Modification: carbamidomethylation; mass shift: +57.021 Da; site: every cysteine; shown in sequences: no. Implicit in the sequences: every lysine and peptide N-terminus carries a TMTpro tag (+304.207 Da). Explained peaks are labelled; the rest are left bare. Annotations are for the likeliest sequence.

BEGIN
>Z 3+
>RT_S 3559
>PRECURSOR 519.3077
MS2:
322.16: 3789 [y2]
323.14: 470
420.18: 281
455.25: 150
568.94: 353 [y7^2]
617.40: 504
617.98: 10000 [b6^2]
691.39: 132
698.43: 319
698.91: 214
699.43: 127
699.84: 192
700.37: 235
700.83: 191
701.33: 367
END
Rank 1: DGKPLDFR (strong, 95%)
Mods: only the fixed ones | Elemental formula: C58[13C]14H116N14[15N]4O19 | Calculated monoisotopic mass: 1554.9015 Da | Precursor error: -0.2 ppm | Intensity explained: 82% | Bond coverage: 2 of 7 | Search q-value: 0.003 | Measured neutral mass: 1554.901 Da | Order taken from the database: G2-D6, F7-R8

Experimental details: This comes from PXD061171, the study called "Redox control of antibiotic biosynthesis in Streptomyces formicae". The sample was sourced from Streptomyces formicae. Sample conditions: material: whole-cell biomass; medium: SFM agar; time: 5 days growth. The digest was prepared with trypsin. Fragmentation by CID; spectra measured on Orbitrap Eclipse. Fragment masses are of low resolution, good to about 0.5 m/z.